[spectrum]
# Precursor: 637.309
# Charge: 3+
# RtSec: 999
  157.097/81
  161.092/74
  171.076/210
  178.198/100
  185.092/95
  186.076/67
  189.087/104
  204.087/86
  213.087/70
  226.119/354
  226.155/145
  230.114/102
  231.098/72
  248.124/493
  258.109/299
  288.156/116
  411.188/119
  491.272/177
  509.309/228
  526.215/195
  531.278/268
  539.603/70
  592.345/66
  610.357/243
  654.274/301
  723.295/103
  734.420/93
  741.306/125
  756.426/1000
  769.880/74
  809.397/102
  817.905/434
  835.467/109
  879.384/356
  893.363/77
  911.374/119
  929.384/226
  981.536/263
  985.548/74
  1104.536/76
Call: STSPPTDDQPQPKPSVTQ, probability 90%
Modified residues: none; Bond coverage: 6 of 17; Protein: RRM domain-containing protein (LOC112295177, A9RML4); Location: 307-324; Taxon: Physcomitrium patens
Explained peaks: y2 (248.124), y5 (531.278), y7 (756.426), y9 (981.536), y9^2+ (491.272), y15^2+ (817.905), b2 (189.087), b9 (929.384), y2-H2O (230.114), y2-NH3 (231.098), y15-NH3^2+ (809.397), b2-H2O (171.076), b3-H2O (258.109), b9-H2O (911.374), a2 (161.092), internal-SP-CO (157.097), internal-SP (185.092), internal-QP (226.119), internal-PK (226.155), internal-SVT (288.156), internal-PPTD (411.188), internal-PKPSV (509.309), internal-PPTDD (526.215), internal-PKPSVT (610.357), internal-PPTDDQ (654.274)

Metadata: Species: Physcomitrium patens. Recorded for this sample: material: gametophore; extract: endogenous peptides. Proteolytic digestion was not part of the sample preparation. Acquisition details: instrument Q Exactive HF, fragmentation HCD.